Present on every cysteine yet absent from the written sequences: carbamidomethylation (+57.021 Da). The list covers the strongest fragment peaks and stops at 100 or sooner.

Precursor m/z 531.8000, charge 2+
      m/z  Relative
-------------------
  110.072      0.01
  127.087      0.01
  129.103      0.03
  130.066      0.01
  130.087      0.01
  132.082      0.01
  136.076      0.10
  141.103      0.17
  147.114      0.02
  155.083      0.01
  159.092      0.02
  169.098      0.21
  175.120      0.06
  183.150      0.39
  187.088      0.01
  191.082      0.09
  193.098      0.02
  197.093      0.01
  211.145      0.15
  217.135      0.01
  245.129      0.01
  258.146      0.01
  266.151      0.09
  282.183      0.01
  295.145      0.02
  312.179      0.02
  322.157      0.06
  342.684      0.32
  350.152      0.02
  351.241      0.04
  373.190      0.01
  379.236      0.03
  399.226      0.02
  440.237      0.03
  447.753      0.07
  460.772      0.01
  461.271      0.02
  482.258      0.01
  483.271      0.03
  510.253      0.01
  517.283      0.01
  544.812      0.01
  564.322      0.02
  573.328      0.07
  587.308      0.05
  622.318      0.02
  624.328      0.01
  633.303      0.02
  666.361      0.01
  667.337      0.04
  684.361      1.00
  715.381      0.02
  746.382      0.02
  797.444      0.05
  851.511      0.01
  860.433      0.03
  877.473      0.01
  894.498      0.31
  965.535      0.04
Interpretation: PAPIPFQHR [high]
Elemental formula: C50H75N15O11
Monoisotopic mass: 1061.5770 Da
Mass error: +7.9 ppm
Explained intensity: 80%
Measured neutral mass: 1061.585 Da
Peak identities: {"y1": 175.120, "y2": 312.179, "y3": 440.237, "y4": 587.308, "y5": 684.361, "y5^2": 342.684, "y6": 797.444, "y6^2": 399.226, "y7": 894.498, "y7^2": 447.753, "y8": 965.535, "y8^2": 483.271, "b2": 169.098, "b3": 266.151, "b4": 379.236, "y5-NH3": 667.337, "y7-NH3": 877.473, "a2": 141.103, "a4": 351.241, "int(PI-CO)": 183.150, "int(PI)": 211.145, "int(PF-CO)": 217.135, "int(PF)": 245.129, "int(API)": 282.183, "int(PFQ)": 373.190, "H immonium": 110.072}

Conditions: The sample material stems from Homo sapiens. Which fragmentation method? HCD.